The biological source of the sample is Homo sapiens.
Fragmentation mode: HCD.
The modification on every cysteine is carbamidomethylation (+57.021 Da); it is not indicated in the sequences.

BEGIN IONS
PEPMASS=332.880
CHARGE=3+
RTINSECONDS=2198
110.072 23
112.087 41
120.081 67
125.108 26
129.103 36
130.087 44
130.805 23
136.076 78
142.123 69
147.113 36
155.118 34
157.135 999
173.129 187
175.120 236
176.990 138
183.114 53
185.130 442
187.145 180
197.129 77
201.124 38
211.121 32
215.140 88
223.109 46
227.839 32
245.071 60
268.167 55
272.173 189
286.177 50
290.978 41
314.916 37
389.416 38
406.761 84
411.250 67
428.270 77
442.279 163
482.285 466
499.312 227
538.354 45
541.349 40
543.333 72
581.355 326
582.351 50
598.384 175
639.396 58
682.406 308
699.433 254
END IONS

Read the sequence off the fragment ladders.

Precursor (3+) at m/z 332.880: neutral mass 995.618 Da.

Starting from water plus a proton (19.018), the y series reads from the C-terminus:
y1 175.120: +156.102 = R
y2 272.173: +97.053 = P
y3 428.270: +156.097 = R
y4 499.312: +71.042 = A
y5 598.384: +99.072 = V
y6 699.433: +101.049 = T
Last y ion to MH+: 297.19 = residues left unassigned

Sequence with mass gaps: (297.19 Da)TVARPR.

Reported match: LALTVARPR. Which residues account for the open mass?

LAL accounts for the 297.19 gap (calc. 297.205).
Peptide mass: 995.624 Da (calculated).

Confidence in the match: high, 90%
Annotated peaks: {"immonium R-NH3": 112.087, "a2": 157.135, "internal TV-CO": 173.129, "y1": 175.120, "internal TV-H2O": 183.114, "b2": 185.130, "internal LT-CO": 187.145, "internal LT-H2O": 197.129, "internal TV": 201.124, "internal LT": 215.140, "internal ALT-H2O": 268.167, "y2": 272.173, "internal ALT": 286.177, "y7++": 406.761, "y3-NH3": 411.250, "y3": 428.270, "y8++": 442.279, "y4-NH3": 482.285, "y4": 499.312, "y5-NH3": 581.355, "y5": 598.384, "y6-NH3": 682.406, "y6": 699.433}